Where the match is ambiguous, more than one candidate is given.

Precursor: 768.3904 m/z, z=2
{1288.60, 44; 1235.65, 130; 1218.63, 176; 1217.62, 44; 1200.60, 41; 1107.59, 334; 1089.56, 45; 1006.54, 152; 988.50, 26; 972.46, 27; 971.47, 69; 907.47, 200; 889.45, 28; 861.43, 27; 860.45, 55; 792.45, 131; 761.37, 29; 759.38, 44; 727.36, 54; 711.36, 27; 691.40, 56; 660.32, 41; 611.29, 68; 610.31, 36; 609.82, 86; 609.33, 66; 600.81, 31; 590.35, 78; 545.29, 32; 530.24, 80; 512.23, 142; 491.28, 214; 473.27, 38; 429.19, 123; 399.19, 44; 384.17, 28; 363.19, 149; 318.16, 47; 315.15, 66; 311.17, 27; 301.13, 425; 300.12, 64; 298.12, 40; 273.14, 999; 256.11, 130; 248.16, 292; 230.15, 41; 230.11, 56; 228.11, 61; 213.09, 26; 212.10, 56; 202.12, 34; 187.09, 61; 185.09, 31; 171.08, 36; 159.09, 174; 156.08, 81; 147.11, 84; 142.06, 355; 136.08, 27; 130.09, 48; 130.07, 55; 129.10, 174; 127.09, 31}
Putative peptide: [Carbamidomethyl]-GWQTVDTTVKDTK
Match probability: 70%
Measured neutral mass: 1534.766 Da
Interpreted peaks: 129.10 y1-18; 130.09 y1-17; 147.11 y1; 159.09 Imm-W; 202.12 internal QT-28; 212.10 internal QT-18; 230.11 internal QT; 230.15 y2-18; 248.16 y2; 273.14 a2; 301.13 b2; 315.15 internal WQ; 363.19 y3; 429.19 b3; 473.27 y4-18; 491.28 y4; 512.23 b4-18; 530.24 b4; 545.29 y10-18^2+; 590.35 y5; 609.33 y11-18^2+; 609.82 y11-17^2+; 611.29 b5-18; 691.40 y6; 759.38 parent-18^2+; 792.45 y7; 907.47 y8; 1006.54 y9; 1107.59 y10; 1218.63 y11-17; 1235.65 y11

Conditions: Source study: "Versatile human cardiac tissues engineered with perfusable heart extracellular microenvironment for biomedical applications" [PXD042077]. Species sampled: Sus scrofa domesticus. Conditions of this sample: material: decellularized heart extracellular matrix hydrogel. enzyme=trypsin. Measured on Q Exactive HF (HCD).